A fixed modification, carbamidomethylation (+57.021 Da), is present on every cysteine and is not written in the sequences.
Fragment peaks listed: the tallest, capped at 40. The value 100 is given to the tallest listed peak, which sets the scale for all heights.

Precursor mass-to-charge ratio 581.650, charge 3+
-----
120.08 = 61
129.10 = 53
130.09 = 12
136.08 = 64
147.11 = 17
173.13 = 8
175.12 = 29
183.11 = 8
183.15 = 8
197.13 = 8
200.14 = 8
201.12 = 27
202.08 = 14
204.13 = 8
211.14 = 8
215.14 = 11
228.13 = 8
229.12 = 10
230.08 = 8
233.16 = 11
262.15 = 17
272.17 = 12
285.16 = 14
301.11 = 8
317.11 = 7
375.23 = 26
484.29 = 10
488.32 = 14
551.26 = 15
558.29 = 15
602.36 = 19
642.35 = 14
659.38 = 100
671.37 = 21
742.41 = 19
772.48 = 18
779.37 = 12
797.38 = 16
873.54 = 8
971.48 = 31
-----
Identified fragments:
173.13  LS-CO internal
175.12  y1
183.11  LS-H2O internal
200.14  IN-CO internal
201.12  LS internal
202.08  NS internal
228.13  IN internal
229.12  DL internal
230.08  ND internal
262.15  y2
285.16  LGN internal
301.11  AND internal
317.11  NSD internal
375.23  y3
488.32  y4
558.29  b5
602.36  y5
642.35  y6-NH3
659.38  y6
671.37  b6
742.41  b7
971.48  b9
Rank 1: KINSDLANDLGNLLSR [99%]
Molecular formula: C73H127N23O26; Monoisotopic mass: 1741.9323 Da; Intensity explained: 55%; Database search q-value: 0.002; Order taken from the database: K1-D5, N8-D9

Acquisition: Sample details: organism: Clostridium kluyveri-dominated enrichment culture; material: cell pellet; medium: mineral medium. Proteolytic enzyme: trypsin. The mass spectrometer used was Q Exactive, with HCD as the fragmentation method.